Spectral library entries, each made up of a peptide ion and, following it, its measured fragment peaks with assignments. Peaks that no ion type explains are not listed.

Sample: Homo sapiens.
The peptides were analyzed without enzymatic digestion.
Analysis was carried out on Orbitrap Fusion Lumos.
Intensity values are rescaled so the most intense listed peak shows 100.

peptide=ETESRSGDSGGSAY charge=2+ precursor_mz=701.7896
136.076: I = 14.2 [Y immonium];
182.082: I = 48.3 [y1];
213.088: I = 6.5 [b2-18];
231.099: I = 7.3 [b2];
253.119: I = 30.9 [y2];
585.266: I = 6.7 [b5-18];
603.276: I = 8.0 [b5];
844.348: I = 22.3 [b8-18];
862.359: I = 27.6 [b8];
931.380: I = 23.6 [b9-18];
949.390: I = 14.6 [b9];
988.401: I = 17.2 [b10-18];
1006.412: I = 15.6 [b10];
1043.443: I = 18.7 [y11];
1045.423: I = 36.5 [b11-18];
1063.433: I = 52.6 [b11];
1122.470: I = 15.6 [a12];
1132.455: I = 100.0 [b12-18];
1150.465: I = 92.1 [b12];
1172.486: I = 22.0 [y12];
1193.507: I = 20.2 [a13];
1203.492: I = 45.4 [b13-18];
1221.502: I = 78.1 [b13]
ID confidence: almost certain, 99%

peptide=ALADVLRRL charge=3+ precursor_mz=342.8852
157.134: I = 24.5 [a2];
159.077: I = 1.7 [internal AD-28];
185.129: I = 4.5 [b2];
187.072: I = 2.6 [internal AD];
286.141: I = 1.7 [internal ADV];
288.204: I = 1.5 [y2];
300.157: I = 1.0 [internal LAD];
427.279: I = 7.0 [y3-17];
540.364: I = 13.3 [y4-17];
557.391: I = 1.2 [y4];
639.432: I = 11.0 [y5-17];
656.457: I = 42.0 [y5];
754.460: I = 13.7 [y6-17];
771.491: I = 7.6 [y6];
825.498: I = 7.6 [y7-17];
842.525: I = 100.0 [y7];
955.608: I = 30.4 [y8]
ID confidence: almost certain, 99%